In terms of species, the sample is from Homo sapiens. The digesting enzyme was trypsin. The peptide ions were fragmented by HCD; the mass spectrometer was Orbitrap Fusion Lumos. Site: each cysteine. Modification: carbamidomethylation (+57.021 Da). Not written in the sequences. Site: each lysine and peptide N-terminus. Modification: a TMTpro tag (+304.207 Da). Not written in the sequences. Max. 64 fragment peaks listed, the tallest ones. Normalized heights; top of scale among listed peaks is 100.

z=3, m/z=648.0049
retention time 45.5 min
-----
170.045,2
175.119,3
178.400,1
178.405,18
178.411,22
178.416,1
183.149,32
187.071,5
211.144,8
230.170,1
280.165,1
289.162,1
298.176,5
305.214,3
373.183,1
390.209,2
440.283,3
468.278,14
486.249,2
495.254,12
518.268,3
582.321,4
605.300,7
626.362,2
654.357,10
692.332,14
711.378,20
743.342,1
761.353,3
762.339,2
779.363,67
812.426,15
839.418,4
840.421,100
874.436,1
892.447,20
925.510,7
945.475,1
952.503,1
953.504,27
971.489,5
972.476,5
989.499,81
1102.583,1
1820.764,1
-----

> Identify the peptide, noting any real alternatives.
YWGEIPISSSQTNR
P(correct): 99%
Lower-ranked matches: -

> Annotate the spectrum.
mz,ion
175.119,y1
183.149,internal-IP-CO
187.071,internal-GE
211.144,internal-IP
280.165,internal-PIS-H2O
289.162,y2
298.176,internal-PIS
305.214,whole tag
373.183,y3-NH3
390.209,y3
440.283,a1
468.278,b1
486.249,y9-H2O(2+)
495.254,y9(2+)
518.268,y4
605.300,y5
626.362,a2
654.357,b2
692.332,y6
711.378,b3
761.353,y7-H2O
762.339,y7-NH3
779.363,y7
812.426,a4
840.421,b4
874.436,y8-H2O
892.447,y8
925.510,a5
953.504,b5
971.489,y9-H2O
972.476,y9-NH3
989.499,y9
1102.583,y10

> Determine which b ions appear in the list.
b1, b2, b3, b4 and b5.